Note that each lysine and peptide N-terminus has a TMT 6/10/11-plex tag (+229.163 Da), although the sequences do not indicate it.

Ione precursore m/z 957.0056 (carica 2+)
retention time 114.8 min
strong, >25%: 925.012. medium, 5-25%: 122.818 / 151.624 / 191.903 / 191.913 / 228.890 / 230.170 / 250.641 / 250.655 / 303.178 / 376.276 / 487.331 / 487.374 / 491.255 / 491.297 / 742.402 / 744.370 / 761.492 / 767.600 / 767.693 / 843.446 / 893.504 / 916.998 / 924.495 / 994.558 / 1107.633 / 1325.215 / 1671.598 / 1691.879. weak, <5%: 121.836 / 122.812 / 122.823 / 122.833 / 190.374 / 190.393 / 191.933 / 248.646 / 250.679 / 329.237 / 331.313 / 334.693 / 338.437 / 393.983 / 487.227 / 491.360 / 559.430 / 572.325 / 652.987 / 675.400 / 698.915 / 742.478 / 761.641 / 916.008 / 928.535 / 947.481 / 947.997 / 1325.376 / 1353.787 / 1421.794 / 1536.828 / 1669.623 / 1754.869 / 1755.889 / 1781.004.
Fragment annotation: 376.276 is y1, 675.400 is y4, 893.504 is y6, 994.558 is y7, 1107.633 is y8, 1421.794 is y11, 1536.828 is y12, 925.012 is prec-64^2, 230.170 is tag ion
Peptide: M(+15.99)DSNILTAFNQGK (0.90)
Modifications: oxidation on M1 | Molecular formula: C77[13C]8H139N19[15N]2O26S | Calculated monoisotopic mass: 1912.0130 Da | Mass error: -8.5 ppm | Intensity explained: 33% | Backbone bonds with an ion: 7 of 12 | Measured neutral mass: 1911.997 Da | Order not fixed by the main ion series: S3-I5, A8-F9, N10-G12

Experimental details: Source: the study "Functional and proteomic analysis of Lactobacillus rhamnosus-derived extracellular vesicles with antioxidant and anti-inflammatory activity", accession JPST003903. Sample from Lacticaseibacillus rhamnosus. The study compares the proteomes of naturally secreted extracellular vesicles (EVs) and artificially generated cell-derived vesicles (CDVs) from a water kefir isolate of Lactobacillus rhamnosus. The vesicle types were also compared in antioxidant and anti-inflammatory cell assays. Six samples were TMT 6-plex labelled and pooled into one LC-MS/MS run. Sample conditions: strain: BS-Pro-8 (KCTC 15876BP); material: bacterial vesicles (extracellular vesicles and cell-derived vesicles, pooled); method: TMT 6-plex, nano-LC C18, Orbitrap Exploris 480; tmt channels: extracellular vesicles and cell-derived vesicles. The digesting enzyme was trypsin. For these spectra the fragmentation method was HCD.